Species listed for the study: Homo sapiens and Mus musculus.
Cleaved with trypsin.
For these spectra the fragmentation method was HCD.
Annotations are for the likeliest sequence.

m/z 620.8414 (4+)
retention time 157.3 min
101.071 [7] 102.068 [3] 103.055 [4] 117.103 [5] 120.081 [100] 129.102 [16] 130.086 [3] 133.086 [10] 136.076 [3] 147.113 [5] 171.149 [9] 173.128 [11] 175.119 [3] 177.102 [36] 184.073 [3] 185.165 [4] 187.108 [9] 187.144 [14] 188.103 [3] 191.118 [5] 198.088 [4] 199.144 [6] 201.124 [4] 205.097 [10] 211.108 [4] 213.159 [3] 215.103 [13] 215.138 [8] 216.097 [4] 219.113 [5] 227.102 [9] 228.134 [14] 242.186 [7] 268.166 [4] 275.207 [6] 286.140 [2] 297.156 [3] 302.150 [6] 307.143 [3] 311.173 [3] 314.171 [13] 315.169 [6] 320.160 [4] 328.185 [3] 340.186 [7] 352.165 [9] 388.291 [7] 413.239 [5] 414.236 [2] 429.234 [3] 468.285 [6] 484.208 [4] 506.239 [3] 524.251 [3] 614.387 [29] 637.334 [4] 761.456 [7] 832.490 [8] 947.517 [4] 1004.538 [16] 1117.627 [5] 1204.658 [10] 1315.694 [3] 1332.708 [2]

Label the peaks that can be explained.
y1 at 147.113, y2 at 275.207, y3 at 388.291, y5 at 614.387, y6 at 761.456, y7 at 832.490, y8 at 947.517, y9 at 1004.538, y10 at 1117.627, y11 at 1204.658, y12 at 1332.708, b2 at 205.097, b3 at 352.165, b5 at 524.251, b6 at 637.334, y1-H2O at 129.102, y1-NH3 at 130.086, y12-NH3 at 1315.694, b5-H2O at 506.239, a2 at 177.102, internal VV-CO at 171.149, internal SL-CO at 173.128, internal LV-CO at 185.165, internal VD-CO at 187.108, internal TL-CO at 187.144, internal QS-CO at 188.103, internal FA-CO at 191.118, internal QS-H2O at 198.088, internal VV at 199.144, internal SL at 201.124, internal LV at 213.159, internal VD at 215.103, internal TL at 215.138, internal QS at 216.097, internal FA at 219.113, internal PE at 227.102, internal VQ at 228.134, internal LK at 242.186, internal LGD at 286.140, internal FAT-H2O at 302.150, internal VDV at 314.171, internal FAT at 320.160, internal LVD at 328.185, internal PEL at 340.186, internal VDVV at 413.239, internal VVQS at 414.236, internal TLVD at 429.234, internal PELK at 468.285, imm. Q at 101.071, imm. F at 120.081

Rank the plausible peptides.
1. GFFATLVDVVVQSLGDAFPELKK | very high, 99%

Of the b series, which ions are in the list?
b2, b3, b5 and b6.

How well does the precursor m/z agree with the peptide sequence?
Theoretical m/z 620.8413; mass error +0.1 ppm.

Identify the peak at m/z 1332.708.
The peak at m/z 1332.708 belongs to y12, i.e. the last 12 residues (QSLGDAFPELKK), charge 1+.